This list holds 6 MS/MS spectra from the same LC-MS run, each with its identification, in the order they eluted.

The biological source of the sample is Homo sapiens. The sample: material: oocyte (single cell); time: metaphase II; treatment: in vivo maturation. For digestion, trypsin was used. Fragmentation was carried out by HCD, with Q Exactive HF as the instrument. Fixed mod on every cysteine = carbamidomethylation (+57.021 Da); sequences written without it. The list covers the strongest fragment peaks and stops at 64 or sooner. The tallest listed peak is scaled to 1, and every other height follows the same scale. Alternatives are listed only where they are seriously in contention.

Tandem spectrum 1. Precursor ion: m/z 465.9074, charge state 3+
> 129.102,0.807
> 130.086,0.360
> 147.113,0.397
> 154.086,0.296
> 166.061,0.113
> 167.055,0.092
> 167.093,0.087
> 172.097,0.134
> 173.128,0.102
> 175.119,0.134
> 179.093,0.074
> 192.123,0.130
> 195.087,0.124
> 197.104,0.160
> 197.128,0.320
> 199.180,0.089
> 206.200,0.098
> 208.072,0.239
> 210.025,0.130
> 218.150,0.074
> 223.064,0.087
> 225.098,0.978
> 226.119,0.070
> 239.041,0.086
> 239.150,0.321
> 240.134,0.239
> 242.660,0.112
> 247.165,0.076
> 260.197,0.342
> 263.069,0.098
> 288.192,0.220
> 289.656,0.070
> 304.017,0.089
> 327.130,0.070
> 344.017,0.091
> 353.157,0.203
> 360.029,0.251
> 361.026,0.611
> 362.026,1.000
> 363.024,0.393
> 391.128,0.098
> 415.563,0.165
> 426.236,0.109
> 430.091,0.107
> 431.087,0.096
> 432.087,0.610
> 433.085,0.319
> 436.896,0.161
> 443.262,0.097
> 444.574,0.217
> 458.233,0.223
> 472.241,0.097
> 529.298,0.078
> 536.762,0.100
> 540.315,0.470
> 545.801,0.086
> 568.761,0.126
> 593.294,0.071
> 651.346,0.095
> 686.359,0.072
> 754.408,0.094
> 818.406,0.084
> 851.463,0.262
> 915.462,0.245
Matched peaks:
- b2, 225.098
- y1-H2O, 129.102
- y1, 147.113
- y1-NH3, 130.086
- y2, 260.197
- y8-CH4SO, 851.463
- y8, 915.462
- y8^2, 458.233
- precursor-CH4SO^3, 444.574
- b3, 353.157
- y11^3, 436.896
- a2, 197.104
- b10^2, 568.761
- y8-CH4SO^2, 426.236
- y7-CH4SO, 754.408
- y7, 818.406
- y5-CH4SO, 529.298
- y5, 593.294
- b5^2, 289.656
Proposed peptides:
* SHQKPPQGM(ox)EIK, near certain
Theoretical neutral mass: 1394.6976 Da; From protein: Phosphoacetylglucosamine mutase (PGM3, O95394); Protein positions: 256-267

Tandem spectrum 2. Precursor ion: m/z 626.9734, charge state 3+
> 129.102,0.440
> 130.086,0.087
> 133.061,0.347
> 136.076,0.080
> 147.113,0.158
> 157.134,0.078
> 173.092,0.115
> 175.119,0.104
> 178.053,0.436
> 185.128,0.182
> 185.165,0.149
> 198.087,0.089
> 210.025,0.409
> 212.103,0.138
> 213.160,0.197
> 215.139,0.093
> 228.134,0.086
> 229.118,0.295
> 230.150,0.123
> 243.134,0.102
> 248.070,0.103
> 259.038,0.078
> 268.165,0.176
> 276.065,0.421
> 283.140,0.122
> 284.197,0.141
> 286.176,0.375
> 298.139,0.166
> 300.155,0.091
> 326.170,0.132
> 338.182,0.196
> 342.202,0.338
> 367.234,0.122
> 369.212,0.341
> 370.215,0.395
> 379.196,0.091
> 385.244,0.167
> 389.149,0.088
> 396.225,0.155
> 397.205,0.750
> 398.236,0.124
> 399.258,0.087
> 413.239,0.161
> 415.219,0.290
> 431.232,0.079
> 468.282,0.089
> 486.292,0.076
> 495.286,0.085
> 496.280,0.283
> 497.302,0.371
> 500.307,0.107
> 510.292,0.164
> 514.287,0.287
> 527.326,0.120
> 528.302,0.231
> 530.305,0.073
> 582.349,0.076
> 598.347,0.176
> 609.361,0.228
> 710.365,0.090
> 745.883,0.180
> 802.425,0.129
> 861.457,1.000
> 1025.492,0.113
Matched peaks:
- y7, 861.457
- b2, 276.065
- y13^2, 745.883
- y14^2, 802.425
- y1, 175.119
- a2, 248.070
- y12^2, 710.365
- b3, 389.149
- immonium Y, 136.076
- y7^2, 431.232
- y4, 530.305
Proposed peptides:
* DCLADVDTKPAYQNLR, very likely
Theoretical neutral mass: 1877.8942 Da

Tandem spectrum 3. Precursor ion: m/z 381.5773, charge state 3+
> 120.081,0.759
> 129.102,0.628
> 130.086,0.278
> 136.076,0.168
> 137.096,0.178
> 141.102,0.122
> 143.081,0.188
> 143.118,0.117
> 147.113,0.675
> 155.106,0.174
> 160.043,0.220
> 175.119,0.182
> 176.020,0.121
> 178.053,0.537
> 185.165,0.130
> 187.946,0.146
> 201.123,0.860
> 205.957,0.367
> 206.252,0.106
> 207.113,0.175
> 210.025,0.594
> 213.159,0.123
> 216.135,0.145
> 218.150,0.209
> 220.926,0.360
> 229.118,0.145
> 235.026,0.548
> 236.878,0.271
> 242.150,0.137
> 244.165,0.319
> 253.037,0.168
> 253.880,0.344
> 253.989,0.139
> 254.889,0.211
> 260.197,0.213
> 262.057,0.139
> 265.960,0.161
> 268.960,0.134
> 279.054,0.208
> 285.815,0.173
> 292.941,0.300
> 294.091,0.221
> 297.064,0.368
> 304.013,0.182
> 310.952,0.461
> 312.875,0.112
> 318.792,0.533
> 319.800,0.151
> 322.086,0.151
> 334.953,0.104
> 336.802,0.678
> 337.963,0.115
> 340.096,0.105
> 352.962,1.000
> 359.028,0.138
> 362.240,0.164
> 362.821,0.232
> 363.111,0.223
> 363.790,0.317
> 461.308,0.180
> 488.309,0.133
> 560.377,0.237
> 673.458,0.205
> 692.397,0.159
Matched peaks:
- a2, 201.123
- y1, 147.113
- y1-H2O, 129.102
- y1-NH3, 130.086
- y5, 560.377
- y6, 673.458
- y4, 461.308
- y3, 362.240
- b2, 229.118
Proposed peptides:
* DLAAVLVVSKK, near certain
Theoretical neutral mass: 1141.7071 Da; From protein: NACHT, LRR and PYD domains-containing protein 7 (NLRP7, Q8WX94); Protein positions: 837-847

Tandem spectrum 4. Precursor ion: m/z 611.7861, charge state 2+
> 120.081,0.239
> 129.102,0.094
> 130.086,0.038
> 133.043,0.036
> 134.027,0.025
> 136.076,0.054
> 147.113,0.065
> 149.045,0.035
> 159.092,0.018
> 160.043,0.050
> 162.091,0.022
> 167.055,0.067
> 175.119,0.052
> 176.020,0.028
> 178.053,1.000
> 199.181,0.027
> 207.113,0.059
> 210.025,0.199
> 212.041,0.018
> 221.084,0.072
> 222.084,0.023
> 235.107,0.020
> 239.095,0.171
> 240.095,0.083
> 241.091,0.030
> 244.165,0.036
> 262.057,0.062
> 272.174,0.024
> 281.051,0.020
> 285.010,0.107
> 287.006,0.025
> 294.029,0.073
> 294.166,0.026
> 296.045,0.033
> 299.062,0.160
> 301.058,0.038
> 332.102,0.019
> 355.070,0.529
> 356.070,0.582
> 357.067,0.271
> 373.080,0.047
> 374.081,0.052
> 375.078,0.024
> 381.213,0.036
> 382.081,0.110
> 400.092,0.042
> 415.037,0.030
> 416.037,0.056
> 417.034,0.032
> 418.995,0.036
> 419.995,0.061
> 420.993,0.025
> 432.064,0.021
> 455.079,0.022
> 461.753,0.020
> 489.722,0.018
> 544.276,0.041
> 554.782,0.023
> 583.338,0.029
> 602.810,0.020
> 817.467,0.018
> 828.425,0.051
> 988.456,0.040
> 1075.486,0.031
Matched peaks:
- immonium F, 120.081
- y1-H2O, 129.102
- y1, 147.113
- a2, 207.113
- immonium Y, 136.076
- y7, 828.425
- y4, 544.276
- y8, 988.456
- y1-NH3, 130.086
- y3, 381.213
- immonium C(cam), 133.043
- y9, 1075.486
- b2, 235.107
Proposed peptides:
* FSCGNIYSFK, very likely
Theoretical neutral mass: 1221.5488 Da; From protein: Protein ZAR1-like (ZAR1L, A6NP61); Protein positions: 309-318

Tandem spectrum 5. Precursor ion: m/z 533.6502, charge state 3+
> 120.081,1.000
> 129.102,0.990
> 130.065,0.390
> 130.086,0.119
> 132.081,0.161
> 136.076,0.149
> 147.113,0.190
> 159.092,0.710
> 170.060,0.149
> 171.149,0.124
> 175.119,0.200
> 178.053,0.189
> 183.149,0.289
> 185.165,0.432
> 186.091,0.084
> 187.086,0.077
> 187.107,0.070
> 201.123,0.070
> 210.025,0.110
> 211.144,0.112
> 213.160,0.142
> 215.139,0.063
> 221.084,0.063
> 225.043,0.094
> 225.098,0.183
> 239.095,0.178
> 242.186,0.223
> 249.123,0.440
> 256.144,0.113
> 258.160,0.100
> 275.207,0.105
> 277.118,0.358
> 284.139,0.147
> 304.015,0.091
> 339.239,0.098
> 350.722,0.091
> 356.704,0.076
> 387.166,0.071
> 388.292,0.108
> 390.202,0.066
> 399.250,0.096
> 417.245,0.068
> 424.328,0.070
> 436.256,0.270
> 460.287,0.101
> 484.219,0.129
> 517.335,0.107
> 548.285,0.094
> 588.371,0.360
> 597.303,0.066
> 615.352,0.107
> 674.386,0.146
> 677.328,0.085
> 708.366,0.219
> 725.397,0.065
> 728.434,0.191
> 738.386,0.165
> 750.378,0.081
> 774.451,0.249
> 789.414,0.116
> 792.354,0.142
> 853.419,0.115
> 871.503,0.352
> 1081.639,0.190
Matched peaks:
- immonium F, 120.081
- y1-H2O, 129.102
- immonium W, 159.092
- a2, 249.123
- y5, 588.371
- b2, 277.118
- y7, 871.503
- internal-PI-CO, 183.149
- y7^2, 436.256
- y6, 774.451
- internal-LK, 242.186
- b6, 728.434
- y1, 147.113
- y9, 1081.639
- internal-PW, 284.139
- internal-PWAE, 484.219
- y1-NH3, 130.086
- internal-PW-CO, 256.144
- internal-PI, 211.144
- y3, 388.292
- y4, 517.335
- b5, 615.352
- y2, 275.207
- internal-LKP, 339.239
- internal-WAE, 387.166
- internal-PWAEL, 597.303
- b3, 390.202
- internal-PWAELK, 725.397
Proposed peptides:
* FELKPIPWAELKK, near certain
Theoretical neutral mass: 1597.9232 Da; From protein: NACHT, LRR and PYD domains-containing protein 9 (NLRP9, Q7RTR0); Protein positions: 37-49

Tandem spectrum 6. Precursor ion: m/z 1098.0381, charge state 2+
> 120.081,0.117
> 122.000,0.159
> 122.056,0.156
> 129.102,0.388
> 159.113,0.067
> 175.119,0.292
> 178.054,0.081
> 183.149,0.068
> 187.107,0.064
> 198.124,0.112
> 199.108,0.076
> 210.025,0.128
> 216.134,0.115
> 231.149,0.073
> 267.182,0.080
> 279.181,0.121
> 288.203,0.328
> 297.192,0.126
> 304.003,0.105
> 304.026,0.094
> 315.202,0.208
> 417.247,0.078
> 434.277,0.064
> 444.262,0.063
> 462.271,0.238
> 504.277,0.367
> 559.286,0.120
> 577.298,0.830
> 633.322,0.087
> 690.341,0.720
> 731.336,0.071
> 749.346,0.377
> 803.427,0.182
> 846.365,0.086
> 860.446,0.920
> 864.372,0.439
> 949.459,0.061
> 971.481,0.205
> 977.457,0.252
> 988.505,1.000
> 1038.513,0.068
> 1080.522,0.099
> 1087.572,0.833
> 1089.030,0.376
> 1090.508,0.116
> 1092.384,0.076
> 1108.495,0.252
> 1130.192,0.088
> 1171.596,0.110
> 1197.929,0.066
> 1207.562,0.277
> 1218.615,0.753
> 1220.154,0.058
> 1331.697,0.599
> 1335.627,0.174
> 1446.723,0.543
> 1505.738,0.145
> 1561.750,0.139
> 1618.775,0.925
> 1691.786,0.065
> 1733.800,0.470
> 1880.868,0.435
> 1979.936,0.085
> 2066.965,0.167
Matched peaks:
- y9, 988.505
- y15, 1618.775
- y8, 860.446
- y10, 1087.572
- b5, 577.298
- y11, 1218.615
- y6, 690.341
- y12, 1331.697
- y13, 1446.723
- y16, 1733.800
- b8, 864.372
- y17, 1880.868
- b7, 749.346
- precursor-H2O^2, 1089.030
- y4, 504.277
- y2, 288.203
- y1, 175.119
- b11, 1207.562
- b10, 1108.495
- b9, 977.457
- b4, 462.271
- b3, 315.202
- y9-NH3, 971.481
- y7, 803.427
- b12, 1335.627
- y19, 2066.965
- b14, 1505.738
- y14, 1561.750
- b3-H2O, 297.192
- b5-H2O, 559.286
- immonium F, 120.081
- b2, 216.134
- b2-H2O, 198.124
- y5, 633.322
- b8-H2O, 846.365
- y18, 1979.936
- y3, 417.247
- b2-NH3, 199.108
- b7-H2O, 731.336
- internal-SV-CO, 159.113
- b16, 1691.786
- internal-SV, 187.107
- a4, 434.277
- b4-H2O, 444.262
- a9, 949.459
Proposed peptides:
* KSVFDGDDLMVQGLGESELR, near certain
Theoretical neutral mass: 2194.0576 Da; From protein: NACHT, LRR and PYD domains-containing protein 5 (NLRP5, P59047); Protein positions: 543-562